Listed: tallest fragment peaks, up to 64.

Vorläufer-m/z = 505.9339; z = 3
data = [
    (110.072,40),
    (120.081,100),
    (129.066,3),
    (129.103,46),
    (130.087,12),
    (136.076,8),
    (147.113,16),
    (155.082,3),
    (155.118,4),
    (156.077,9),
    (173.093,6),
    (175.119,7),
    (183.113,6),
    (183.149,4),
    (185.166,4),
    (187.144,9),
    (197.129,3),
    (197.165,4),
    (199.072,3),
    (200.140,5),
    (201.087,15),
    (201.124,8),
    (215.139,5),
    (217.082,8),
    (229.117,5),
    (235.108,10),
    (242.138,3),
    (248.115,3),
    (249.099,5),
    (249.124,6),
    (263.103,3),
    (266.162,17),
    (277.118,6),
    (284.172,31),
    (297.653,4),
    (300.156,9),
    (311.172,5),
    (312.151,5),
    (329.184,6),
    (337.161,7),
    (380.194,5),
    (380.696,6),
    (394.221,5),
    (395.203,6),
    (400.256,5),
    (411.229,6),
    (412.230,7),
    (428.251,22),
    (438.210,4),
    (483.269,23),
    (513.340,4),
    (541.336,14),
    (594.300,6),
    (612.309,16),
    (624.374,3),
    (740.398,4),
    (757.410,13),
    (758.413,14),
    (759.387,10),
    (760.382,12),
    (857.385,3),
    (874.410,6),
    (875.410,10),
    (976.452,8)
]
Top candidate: KAEVLTDFEAQHK, almost certain
Modifications: none
Formula: C67H106N18O22
Explained intensity: 82%
Backbone bonds with an ion: 11 of 12
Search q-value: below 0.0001
Precursor neutral mass: 1514.780 Da
Assigned peaks:
147.113 y1
284.172 y2
412.230 y3
483.269 y4
242.138 y4++
612.309 y5
759.387 y6
380.194 y6++
874.410 y7
200.140 b2
329.184 b3
428.251 b4
541.336 b5
757.410 b7
129.103 y1-H2O
130.087 y1-NH3
266.162 y2-H2O
394.221 y3-H2O
395.203 y3-NH3
297.653 y5-H2O++
857.385 y7-NH3
183.113 b2-NH3
311.172 b3-H2O
411.229 b4-NH3
624.374 b6-H2O
400.256 a4
513.340 a5
173.093 int(AE-CO)
187.144 int(LT-CO)
197.129 int(LT-H2O)
199.072 int(TD-H2O)
201.087 int(AE)
201.124 int(EV-CO)
215.139 int(LT)
217.082 int(TD)
229.117 int(EV)
235.108 int(DF-CO)
249.124 int(FE-CO)
263.103 int(DF)
277.118 int(FE)
300.156 int(AEV)
337.161 int(AQH)
110.072 imm H
120.081 imm F

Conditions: The digest was prepared with trypsin. Instrument | Q Exactive HF.